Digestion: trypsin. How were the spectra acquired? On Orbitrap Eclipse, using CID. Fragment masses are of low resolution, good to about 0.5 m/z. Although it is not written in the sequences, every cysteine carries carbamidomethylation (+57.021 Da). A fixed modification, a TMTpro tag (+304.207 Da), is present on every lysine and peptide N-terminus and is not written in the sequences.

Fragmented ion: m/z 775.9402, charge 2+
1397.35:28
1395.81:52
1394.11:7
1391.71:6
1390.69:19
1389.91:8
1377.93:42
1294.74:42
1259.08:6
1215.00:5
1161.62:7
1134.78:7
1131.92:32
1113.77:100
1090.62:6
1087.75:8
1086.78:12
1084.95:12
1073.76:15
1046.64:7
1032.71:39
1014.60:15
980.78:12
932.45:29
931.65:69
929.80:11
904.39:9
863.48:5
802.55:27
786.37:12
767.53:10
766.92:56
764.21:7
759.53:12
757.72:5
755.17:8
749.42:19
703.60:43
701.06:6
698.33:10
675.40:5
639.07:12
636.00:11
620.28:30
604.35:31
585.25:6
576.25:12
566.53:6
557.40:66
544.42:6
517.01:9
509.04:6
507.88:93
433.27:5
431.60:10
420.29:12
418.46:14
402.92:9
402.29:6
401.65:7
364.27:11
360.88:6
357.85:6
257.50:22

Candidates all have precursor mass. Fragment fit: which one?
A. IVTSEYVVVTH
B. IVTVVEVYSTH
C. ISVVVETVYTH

Candidate C, ISVVVETVYTH.

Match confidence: 99%
Explained peaks:
402.29  y3-H2O
418.46  b1
420.29  y3
604.35  b3
620.28  y5
675.40  a4
703.60  b4
749.42  y6
766.92  parent-H2O++
802.55  b5
931.65  b6
932.45  b6 isotope
1014.60  b7-H2O
1032.71  b7
1046.64  y9
1113.77  b8-H2O
1131.92  b8
1294.74  b9
1377.93  b10-H2O
1395.81  b10